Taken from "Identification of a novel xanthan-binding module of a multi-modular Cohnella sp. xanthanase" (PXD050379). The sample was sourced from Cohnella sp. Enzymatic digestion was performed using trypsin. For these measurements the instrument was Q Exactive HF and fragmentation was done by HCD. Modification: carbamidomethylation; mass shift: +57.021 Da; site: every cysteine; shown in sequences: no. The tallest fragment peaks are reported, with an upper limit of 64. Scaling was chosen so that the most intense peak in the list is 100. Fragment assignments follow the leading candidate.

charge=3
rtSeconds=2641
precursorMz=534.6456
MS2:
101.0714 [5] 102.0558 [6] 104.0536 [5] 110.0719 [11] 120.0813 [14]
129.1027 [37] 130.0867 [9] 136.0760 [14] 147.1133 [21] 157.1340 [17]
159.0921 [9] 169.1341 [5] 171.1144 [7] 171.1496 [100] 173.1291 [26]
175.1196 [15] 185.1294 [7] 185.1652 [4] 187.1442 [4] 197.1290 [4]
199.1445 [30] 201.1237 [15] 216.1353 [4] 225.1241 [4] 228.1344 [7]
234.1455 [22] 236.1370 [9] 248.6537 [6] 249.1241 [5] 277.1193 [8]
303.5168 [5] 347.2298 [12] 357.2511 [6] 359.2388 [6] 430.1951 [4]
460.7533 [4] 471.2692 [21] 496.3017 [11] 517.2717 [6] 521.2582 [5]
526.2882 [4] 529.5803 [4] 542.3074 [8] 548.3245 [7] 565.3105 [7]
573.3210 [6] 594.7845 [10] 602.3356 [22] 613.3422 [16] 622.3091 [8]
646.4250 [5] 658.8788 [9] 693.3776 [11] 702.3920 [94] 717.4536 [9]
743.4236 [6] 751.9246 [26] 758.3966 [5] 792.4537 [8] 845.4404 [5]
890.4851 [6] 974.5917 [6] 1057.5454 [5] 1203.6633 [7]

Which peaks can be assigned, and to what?
ion	m/z
a2	171.15
y13 2+	702.39
y1-H2O	129.10
b2	199.14
SI-CO internal	173.13
y14 2+	751.92
y11 2+	602.34
y2	234.15
y1	147.11
SI internal	201.12
y3	347.23
y7	717.45
y12 2+	658.88
y1-NH3	130.09
IN internal	228.13
y11	1203.66
immonium E	102.06
y9	974.59
SIND internal	430.20
y2-H2O	216.14

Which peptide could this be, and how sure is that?
* VVSINDEKASLVLSK (secure, 99%)

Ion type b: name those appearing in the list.
b2.

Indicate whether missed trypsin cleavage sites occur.
It contains 1, located after K8.